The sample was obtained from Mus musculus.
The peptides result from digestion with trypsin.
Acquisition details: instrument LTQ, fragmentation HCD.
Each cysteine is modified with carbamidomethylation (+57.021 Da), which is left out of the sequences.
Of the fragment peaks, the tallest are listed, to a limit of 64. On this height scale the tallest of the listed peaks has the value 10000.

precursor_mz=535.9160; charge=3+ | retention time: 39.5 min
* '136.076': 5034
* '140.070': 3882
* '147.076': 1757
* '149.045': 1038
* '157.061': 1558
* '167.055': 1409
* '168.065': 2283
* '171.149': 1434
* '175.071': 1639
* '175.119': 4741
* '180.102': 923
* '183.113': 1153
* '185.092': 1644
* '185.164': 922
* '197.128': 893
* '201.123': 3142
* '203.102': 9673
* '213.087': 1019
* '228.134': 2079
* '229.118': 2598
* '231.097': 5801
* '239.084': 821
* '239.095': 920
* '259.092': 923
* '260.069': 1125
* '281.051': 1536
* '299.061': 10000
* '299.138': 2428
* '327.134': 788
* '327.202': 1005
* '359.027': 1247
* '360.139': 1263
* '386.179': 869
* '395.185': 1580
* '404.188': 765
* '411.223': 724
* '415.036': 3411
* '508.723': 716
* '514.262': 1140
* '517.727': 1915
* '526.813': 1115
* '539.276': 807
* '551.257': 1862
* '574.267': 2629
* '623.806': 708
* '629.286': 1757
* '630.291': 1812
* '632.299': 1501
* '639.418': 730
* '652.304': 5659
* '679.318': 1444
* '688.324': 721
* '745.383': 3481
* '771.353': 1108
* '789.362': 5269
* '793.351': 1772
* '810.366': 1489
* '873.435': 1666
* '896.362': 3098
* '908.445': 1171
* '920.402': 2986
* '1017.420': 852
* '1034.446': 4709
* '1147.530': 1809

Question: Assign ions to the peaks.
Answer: y1 = 175.119; y3 = 404.188; y4 = 551.257; y5 = 652.304; y6 = 789.362; y6^2 = 395.185; y7 = 920.402; y8 = 1034.446; y8^2 = 517.727; y9 = 1147.530; y9^2 = 574.267; y10^2 = 623.806; y11^2 = 688.324; b2 = 231.097; b3 = 360.139; y3-H2O = 386.179; y6-H2O = 771.353; y8-NH3 = 1017.420; y8-H2O^2 = 508.723; y11-H2O^2 = 679.318; b2-H2O = 213.087; a2 = 203.102; int EV-CO = 201.123; int IN = 228.134; int EV = 229.118; int EE = 259.092; int VIN = 327.202

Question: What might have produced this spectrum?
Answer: TEEVINMHTFNDR (99%)

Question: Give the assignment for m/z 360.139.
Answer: m/z 360.139 is labelled b3, which refers to the first 3 residues (TEE), charge 1+.

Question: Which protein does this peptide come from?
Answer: Glutamate receptor ionotropic, kainate 2 (Grik2, P39087), residues 887 to 899.

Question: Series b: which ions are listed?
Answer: b2 and b3.

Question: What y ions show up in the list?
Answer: y1, y3, y4, y5, y6, y7, y8, y9, y10 and y11.